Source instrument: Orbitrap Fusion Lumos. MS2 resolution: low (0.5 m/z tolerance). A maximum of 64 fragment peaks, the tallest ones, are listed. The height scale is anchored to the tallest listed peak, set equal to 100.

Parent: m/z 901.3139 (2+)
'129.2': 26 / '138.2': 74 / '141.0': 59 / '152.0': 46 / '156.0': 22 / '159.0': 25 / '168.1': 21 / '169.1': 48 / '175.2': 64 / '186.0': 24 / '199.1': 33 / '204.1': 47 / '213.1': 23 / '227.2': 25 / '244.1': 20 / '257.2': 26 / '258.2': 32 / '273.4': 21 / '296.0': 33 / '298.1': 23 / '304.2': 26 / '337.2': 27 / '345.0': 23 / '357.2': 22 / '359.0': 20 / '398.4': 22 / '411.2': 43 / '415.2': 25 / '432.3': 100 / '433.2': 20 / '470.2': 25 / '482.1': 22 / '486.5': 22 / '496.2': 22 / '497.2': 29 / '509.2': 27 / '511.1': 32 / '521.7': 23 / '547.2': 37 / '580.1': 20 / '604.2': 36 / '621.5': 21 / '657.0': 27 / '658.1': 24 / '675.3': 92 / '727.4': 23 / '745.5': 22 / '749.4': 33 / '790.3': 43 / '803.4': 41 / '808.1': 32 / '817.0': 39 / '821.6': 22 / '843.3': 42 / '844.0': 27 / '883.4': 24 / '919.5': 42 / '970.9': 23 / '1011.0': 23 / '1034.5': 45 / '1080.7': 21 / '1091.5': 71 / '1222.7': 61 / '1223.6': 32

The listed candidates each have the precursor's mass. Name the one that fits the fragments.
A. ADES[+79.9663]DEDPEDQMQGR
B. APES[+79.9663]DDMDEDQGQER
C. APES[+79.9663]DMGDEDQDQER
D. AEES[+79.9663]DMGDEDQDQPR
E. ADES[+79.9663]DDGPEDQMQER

Option C.

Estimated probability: 0.99
Peaks accounted for:
y3 432.3
y5 675.3
y9 1091.5
y1 175.2
y10 1222.7
a2 141.0
b2 169.1
y8 1034.5
y6 790.3
y7 919.5
y4 547.2
y10 isotope 1223.6
y2 304.2
y3-17 415.2
b8 883.4
b3 298.1
b5-98 482.1
y3 isotope 433.2
b5 580.1